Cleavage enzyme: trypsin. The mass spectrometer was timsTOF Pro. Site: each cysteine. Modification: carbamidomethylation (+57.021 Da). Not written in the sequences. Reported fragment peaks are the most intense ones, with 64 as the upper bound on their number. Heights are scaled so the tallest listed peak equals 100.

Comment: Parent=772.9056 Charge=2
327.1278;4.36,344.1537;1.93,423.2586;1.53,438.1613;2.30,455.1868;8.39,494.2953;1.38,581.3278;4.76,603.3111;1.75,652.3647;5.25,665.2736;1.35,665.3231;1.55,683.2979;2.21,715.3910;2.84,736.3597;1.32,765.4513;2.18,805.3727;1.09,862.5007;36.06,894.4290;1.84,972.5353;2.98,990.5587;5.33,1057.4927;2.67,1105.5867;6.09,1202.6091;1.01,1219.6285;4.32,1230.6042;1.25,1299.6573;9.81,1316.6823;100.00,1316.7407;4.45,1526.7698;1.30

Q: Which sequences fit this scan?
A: DLPNDQPLASAYIK
Confidence: 99%

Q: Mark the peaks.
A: 327.1278 int PND, 423.2586 y3, 455.1868 int PNDQ, 494.2953 y4, 581.3278 y5, 603.3111 int PLASAY, 652.3647 y6, 665.3231 int PNDQPL, 683.2979 b6, 715.3910 y13^2+, 765.4513 y7, 862.5007 y8, 990.5587 y9, 1105.5867 y10, 1202.6091 y11-NH3, 1219.6285 y11, 1299.6573 y12-NH3, 1316.6823 y12

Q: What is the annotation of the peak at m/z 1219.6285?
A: m/z 1219.6285 represents y11, namely the last 11 residues (NDQPLASAYIK), charge 1+.

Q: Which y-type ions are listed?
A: y3, y4, y5, y6, y7, y8, y9, y10, y11, y12 and y13.